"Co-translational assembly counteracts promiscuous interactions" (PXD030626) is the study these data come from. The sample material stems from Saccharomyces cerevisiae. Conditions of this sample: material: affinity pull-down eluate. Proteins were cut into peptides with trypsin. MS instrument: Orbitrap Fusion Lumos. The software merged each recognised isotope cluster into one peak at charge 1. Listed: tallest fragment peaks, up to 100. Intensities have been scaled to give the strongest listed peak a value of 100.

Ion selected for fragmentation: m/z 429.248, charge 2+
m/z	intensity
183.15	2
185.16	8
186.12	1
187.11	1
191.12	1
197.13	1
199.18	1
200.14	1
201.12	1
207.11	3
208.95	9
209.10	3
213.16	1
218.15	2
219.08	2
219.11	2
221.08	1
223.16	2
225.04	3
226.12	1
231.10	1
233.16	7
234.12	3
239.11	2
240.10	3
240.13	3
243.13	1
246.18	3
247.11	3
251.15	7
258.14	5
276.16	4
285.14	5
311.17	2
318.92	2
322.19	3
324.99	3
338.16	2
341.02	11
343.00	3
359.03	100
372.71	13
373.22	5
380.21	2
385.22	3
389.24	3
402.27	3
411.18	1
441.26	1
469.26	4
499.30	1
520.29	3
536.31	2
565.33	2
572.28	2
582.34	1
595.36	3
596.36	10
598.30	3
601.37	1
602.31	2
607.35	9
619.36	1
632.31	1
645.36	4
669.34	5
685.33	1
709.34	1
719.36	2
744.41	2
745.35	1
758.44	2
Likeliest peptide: IHAFLEK
ID confidence: 99%
PTMs: none
Chemical formula: C41H64N10O10
Theoretical neutral mass: 856.4807 Da
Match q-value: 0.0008
Taxon: Saccharomyces cerevisiae
Annotated peaks:
276.16: y2
389.24: y3
536.31: y4
607.35: y5
744.41: y6
372.71: y6++
251.15: b2
322.19: b3
469.26: b4
582.34: b5
258.14: y2-H2O
223.16: a2
441.26: a4